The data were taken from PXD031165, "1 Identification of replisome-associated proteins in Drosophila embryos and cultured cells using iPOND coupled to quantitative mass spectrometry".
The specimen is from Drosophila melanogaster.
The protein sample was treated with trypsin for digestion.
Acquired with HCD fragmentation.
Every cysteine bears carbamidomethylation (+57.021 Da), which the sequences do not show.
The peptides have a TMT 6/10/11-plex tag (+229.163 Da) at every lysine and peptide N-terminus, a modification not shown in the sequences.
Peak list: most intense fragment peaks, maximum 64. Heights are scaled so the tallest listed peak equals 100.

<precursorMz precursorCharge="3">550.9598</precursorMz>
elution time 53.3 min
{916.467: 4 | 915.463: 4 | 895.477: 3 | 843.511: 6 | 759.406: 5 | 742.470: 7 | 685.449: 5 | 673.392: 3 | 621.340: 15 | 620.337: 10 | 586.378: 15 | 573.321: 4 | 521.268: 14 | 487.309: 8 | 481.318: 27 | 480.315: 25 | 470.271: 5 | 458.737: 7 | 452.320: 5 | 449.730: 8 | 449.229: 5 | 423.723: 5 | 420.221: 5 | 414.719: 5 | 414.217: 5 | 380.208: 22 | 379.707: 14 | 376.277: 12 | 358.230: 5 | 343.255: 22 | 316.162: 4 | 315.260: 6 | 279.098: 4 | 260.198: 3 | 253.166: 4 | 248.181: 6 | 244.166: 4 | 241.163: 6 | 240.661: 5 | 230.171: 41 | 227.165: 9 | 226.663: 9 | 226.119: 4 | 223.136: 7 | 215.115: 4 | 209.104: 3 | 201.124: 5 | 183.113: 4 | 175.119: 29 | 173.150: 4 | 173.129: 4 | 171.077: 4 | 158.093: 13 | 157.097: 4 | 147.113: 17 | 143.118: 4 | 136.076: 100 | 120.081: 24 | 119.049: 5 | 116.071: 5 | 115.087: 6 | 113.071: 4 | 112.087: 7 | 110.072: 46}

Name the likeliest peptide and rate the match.
LHYDSSVVTSTGR (prob. 99%)

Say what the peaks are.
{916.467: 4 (none) | 915.463: 4 (none) | 895.477: 3 (none) | 843.511: 6 (none) | 759.406: 5 (none) | 742.470: 7 (none) | 685.449: 5 (none) | 673.392: 3 (none) | 621.340: 15 (none) | 620.337: 10 (y6) | 586.378: 15 (none) | 573.321: 4 (none) | 521.268: 14 (y5) | 487.309: 8 (none) | 481.318: 27 (none) | 480.315: 25 (b2) | 470.271: 5 (none) | 458.737: 7 (none) | 452.320: 5 (a2) | 449.730: 8 (none) | 449.229: 5 (none) | 423.723: 5 (none) | 420.221: 5 (y4) | 414.719: 5 (b5-H2O++ isotope) | 414.217: 5 (b5-H2O++) | 380.208: 22 (none) | 379.707: 14 (b4++) | 376.277: 12 (none) | 358.230: 5 (none) | 343.255: 22 (b1) | 316.162: 4 (y3-NH3) | 315.260: 6 (a1) | 279.098: 4 (internal YD) | 260.198: 3 (none) | 253.166: 4 (none) | 248.181: 6 (none) | 244.166: 4 (none) | 241.163: 6 (none) | 240.661: 5 (b2++) | 230.171: 41 (intact tag) | 227.165: 9 (none) | 226.663: 9 (none) | 226.119: 4 (none) | 223.136: 7 (none) | 215.115: 4 (y2-NH3) | 209.104: 3 (none) | 201.124: 5 (internal VT) | 183.113: 4 (internal VT-H2O) | 175.119: 29 (y1) | 173.150: 4 (none) | 173.129: 4 (internal VT-CO) | 171.077: 4 (none) | 158.093: 13 (y1-NH3) | 157.097: 4 (none) | 147.113: 17 (none) | 143.118: 4 (none) | 136.076: 100 (imm Y) | 120.081: 24 (none) | 119.049: 5 (none) | 116.071: 5 (none) | 115.087: 6 (none) | 113.071: 4 (none) | 112.087: 7 (imm R-NH3) | 110.072: 46 (imm H)}

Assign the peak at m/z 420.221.
Peak m/z 420.221 -> y4: the last 4 residues (STGR), charge 1+.

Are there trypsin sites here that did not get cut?
Zero.

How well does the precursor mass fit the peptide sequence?
Calculated m/z: 550.9598; error: 0.0 ppm.

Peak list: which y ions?
y1, y4, y5 and y6.